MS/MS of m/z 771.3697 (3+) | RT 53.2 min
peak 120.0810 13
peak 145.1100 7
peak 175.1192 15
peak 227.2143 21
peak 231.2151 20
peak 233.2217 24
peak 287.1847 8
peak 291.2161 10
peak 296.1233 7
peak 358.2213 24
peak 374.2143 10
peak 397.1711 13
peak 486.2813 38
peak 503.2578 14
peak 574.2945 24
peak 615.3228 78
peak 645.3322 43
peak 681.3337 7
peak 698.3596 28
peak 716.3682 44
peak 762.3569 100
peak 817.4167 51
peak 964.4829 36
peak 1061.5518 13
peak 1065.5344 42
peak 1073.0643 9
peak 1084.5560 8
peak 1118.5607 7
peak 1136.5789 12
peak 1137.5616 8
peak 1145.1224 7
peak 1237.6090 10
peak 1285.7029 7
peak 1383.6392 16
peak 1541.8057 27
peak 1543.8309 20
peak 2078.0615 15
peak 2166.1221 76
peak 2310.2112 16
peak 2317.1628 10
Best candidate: (+144.10)-AAAQEM(+15.99)PSETATFTAAAEQAR (very strong)
PTMs: an iTRAQ 4-plex tag on the N-terminus and oxidation on M6 | Calculated mass: 2311.0872 Da | Error: +0.0 ppm | Explained intensity: 64% | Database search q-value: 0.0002 | Protein's organism: Neisseria gonorrhoeae | Neutral mass: 2311.087 Da
Peak annotations:
- imm(F), 120.0810
- whole tag, 145.1100
- y1, 175.1192
- b2, 287.1847
- b3, 358.2213
- y3, 374.2143
- b4, 486.2813
- y4, 503.2578
- y5, 574.2945
- b5, 615.3228
- y6, 645.3322
- y7-H2O, 698.3596
- y7, 716.3682
- b6, 762.3569
- y8, 817.4167
- y9, 964.4829
- y10, 1065.5344
- y11-H2O, 1118.5607
- y11, 1136.5789
- y12, 1237.6090

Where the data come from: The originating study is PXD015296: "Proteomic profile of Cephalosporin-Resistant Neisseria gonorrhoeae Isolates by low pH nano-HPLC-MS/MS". In terms of species, the sample is from Neisseria gonorrhoeae. Sample conditions: material: cells; medium: GC agar; time: 20 h growth; extract: whole-cell lysate, tryptic peptides; itraq channels: reference strain ATCC 49226 (114) and three cephalosporin-resistant clinical isolates (115, 116, 117). The peptides come from proteins digested with trypsin. Instrument = Q Exactive.